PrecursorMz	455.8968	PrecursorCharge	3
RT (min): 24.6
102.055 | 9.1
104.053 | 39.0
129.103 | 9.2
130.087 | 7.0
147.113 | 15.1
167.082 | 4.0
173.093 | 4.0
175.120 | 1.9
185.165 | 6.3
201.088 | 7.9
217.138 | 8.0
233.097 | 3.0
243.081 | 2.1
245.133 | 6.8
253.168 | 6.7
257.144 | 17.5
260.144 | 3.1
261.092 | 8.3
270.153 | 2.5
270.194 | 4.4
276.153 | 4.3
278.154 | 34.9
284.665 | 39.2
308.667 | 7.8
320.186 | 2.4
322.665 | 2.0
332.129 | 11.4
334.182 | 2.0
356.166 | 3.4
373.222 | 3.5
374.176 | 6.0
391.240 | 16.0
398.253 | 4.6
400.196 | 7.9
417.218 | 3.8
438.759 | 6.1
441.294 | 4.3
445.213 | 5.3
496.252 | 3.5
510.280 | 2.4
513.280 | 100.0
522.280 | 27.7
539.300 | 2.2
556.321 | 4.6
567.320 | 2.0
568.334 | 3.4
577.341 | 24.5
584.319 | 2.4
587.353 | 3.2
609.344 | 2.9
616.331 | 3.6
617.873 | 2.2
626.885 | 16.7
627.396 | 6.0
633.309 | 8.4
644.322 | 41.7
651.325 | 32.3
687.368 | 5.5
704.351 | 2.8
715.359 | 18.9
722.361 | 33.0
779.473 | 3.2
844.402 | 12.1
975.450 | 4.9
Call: IRQDMAEMIMK
ID confidence: very high, 99%
Modifications: none
Molecular formula: C56H100N16O17S3
Calculated monoisotopic mass: 1364.6614 Da
Intensity explained: 77%
Backbone bonds with an ion: 9 of 10
Protein's organism: Nitratidesulfovibrio vulgaris
Observed mass: 1364.669 Da
Residues whose order the peaks leave open: I1-R2
Explained peaks: 102.055 Imm-E, 104.053 Imm-M, 129.103 y1-18, 130.087 y1-17, 147.113 y1, 173.093 int. AE-28, 201.088 int. AE, 217.138 int. MI-28, 233.097 int. EM-28, 243.081 int. EM-18, 245.133 int. MI, 253.168 b2-17, 257.144 b4^2+, 260.144 y2-18, 261.092 int. EM, 270.194 b2, 278.154 y2, 322.665 b5^2+, 332.129 int. MAE, 356.166 int. EMI-18, 374.176 int. EMI, 391.240 y3, 398.253 b3, 400.196 int. RQD, 445.213 int. AEMI, 496.252 b4-17, 513.280 b4, 522.280 y4, 616.331 a5, 633.309 y5-18, 644.322 b5, 651.325 y5, 687.368 a6, 704.351 y6-18, 715.359 b6, 722.361 y6, 844.402 b7, 975.450 b8

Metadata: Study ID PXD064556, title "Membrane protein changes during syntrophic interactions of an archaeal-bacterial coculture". The study covers Nitratidesulfovibrio vulgaris str. Hildenborough and Methanococcus maripaludis S2. Sample details: material: whole cells; medium: CCMA medium, anaerobic, 37 °C; time: stationary phase. Digestion protease: trypsin. Mass spectrometer: Orbitrap Exploris 480. Fragmentation method: HCD.